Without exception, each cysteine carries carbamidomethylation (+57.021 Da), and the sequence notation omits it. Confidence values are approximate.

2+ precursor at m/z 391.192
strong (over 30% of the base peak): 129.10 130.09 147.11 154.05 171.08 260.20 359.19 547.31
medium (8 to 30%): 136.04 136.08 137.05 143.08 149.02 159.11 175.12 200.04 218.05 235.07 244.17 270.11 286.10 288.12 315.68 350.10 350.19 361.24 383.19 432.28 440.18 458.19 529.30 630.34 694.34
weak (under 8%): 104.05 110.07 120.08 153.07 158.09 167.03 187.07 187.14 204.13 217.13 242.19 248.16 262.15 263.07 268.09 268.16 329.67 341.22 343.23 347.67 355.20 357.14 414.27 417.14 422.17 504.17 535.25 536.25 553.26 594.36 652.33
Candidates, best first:
  SM(+15.99)DATLK | almost certain
Monoisotopic mass: 780.3688 Da
Intensity explained: 63%
Bonds covered: 6 of 6
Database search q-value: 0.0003
Annotated peaks:
* 104.05 = Imm-M
* 129.10 = y1-H2O
* 130.09 = y1-NH3
* 147.11 = y1
* 171.08 = b2-CH4SO
* 235.07 = b2
* 242.19 = y2-H2O
* 260.20 = y2
* 270.11 = internal-DAT-H2O
* 286.10 = b3-CH4SO
* 288.12 = internal-DAT
* 315.68 = y6-CH4SO 2+
* 343.23 = y3-H2O
* 347.67 = y6 2+
* 350.10 = b3
* 357.14 = b4-CH4SO
* 359.19 = prec-CH4SO 2+
* 361.24 = y3
* 414.27 = y4-H2O
* 432.28 = y4
* 458.19 = b5-CH4SO
* 504.17 = b5-H2O
* 529.30 = y5-H2O
* 547.31 = y5
* 630.34 = y6-CH4SO
* 694.34 = y6

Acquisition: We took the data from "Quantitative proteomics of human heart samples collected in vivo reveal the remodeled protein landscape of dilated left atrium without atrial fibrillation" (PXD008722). Source organism: Homo sapiens. Recorded for this sample: material: right atrium biopsy; clinical group: mitral valve regurgitation; fraction: 1. Digestion enzyme: trypsin. Instrument used: Q Exactive. Fragmentation used: HCD.